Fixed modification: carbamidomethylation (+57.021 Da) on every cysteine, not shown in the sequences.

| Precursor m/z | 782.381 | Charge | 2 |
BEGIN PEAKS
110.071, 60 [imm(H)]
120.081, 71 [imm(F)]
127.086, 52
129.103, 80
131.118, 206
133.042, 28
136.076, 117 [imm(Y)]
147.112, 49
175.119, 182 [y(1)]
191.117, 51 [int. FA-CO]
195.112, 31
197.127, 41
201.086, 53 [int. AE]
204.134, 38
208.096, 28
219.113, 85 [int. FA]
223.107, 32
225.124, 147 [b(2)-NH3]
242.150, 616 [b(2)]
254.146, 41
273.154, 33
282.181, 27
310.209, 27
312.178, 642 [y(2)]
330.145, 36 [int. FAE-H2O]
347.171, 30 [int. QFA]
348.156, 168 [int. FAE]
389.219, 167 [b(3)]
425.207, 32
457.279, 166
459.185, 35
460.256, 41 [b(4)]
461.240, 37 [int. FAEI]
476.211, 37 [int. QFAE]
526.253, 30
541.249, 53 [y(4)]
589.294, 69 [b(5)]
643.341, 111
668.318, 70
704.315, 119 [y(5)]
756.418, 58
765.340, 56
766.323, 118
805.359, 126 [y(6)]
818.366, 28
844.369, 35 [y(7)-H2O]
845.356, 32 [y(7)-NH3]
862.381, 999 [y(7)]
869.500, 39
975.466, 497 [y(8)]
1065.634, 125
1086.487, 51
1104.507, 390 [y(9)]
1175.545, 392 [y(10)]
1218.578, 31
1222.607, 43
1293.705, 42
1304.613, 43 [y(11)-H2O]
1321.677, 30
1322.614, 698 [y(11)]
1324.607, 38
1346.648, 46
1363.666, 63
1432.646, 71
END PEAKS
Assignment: LQFAEIGTYNDHR [0.99]
Molecular formula: C69H102N20O22
Share of listed intensity explained: 75%
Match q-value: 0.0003
Source protein: 3-phosphoshikimate 1-carboxyvinyltransferase (aroA, A0AAW6S159)
Observed mass: 1562.747 Da
Order taken from the database: L1-Q2, N10-D11

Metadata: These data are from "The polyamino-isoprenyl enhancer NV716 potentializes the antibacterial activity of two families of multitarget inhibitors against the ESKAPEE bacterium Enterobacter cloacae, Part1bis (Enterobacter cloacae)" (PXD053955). Sample origin: Enterobacter cloacae. Sample conditions: strain: ATCC 23355; material: cell lysate; extract: streptavidin enrichment of click-labelled proteins. Protein digestion was performed with trypsin. The mass spectrometer was Q Exactive Plus. Fragment peaks have been charge-reduced to 1+ wherever their charge could be determined.